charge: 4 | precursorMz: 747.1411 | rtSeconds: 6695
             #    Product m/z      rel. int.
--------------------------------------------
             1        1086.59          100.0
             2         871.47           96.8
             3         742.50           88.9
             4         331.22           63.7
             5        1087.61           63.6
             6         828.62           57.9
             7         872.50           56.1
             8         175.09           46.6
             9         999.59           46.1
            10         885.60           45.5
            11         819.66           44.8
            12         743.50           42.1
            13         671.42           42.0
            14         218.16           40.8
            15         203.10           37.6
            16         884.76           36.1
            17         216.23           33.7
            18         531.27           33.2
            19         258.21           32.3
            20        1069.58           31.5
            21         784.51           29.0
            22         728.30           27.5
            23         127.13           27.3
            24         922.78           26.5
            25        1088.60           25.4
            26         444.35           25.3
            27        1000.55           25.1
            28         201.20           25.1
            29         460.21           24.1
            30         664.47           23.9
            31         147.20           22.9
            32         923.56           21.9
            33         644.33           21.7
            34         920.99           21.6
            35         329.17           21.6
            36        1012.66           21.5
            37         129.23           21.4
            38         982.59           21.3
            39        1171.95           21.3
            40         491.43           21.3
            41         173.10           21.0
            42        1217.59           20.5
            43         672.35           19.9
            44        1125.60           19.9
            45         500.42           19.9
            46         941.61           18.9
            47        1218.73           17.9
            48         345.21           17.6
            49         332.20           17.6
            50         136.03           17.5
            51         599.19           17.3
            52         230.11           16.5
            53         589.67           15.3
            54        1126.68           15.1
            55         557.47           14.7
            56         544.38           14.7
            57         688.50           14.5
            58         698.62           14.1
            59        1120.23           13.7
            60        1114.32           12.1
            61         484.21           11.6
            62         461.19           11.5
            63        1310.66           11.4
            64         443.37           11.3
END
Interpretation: AMQEAIDAINNRVTQLMSQEANLLLAK
Certainty: high, 99%
Alternative assignments: none found
Modifications: none
Molecular formula: C126H217N37O42S2
Calculated mass: 2984.5423 Da
Precursor error: -2.4 ppm
Backbone bonds with an ion: 18 of 26
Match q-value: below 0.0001
From protein: Kinesin-like protein KIF21B (Kif21b, Q9QXL1)
Location: 441-467
Organism: Mus musculus
Residues the ladder does not order: A1-M2, Q3-E4, A8-R12, V13-Q15
Fragment ions: y1 (147.20); y2 (218.16); y3 (331.22); y4 (444.35); y5 (557.47); y6 (671.42); y7 (742.50); y8 (871.47); y9 (999.59); y9++ (500.42); y10 (1086.59); y11 (1217.59); y20++ (1114.32); y21++ (1171.95); b2 (203.10); b4 (460.21); b5 (531.27); b6 (644.33); b12++ (664.47); b15++ (828.62); b16++ (884.76); y2-NH3 (201.20); y9-NH3 (982.59); b12-NH3 (1310.66); b17-H2O++ (941.61); a2 (175.09); y10-NH3 or y19-H2O++ (1069.58); y6 isotope (672.35); y7 isotope (743.50); y8 isotope (872.50); y9 isotope (1000.55); y10 isotope (1087.61); y11 isotope (1218.73)

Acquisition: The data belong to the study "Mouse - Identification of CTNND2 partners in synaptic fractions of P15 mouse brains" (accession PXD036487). In terms of species, the sample is from Mus musculus. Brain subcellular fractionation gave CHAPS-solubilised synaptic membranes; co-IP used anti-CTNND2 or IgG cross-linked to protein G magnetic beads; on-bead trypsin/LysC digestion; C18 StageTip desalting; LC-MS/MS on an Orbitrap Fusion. Conditions of this sample: strain: Swiss; material: brain synaptic membrane fraction; time: postnatal day 15. The digesting enzyme was trypsin. Measured on Orbitrap Fusion (HCD). Fragment tolerance: 0.5 m/z.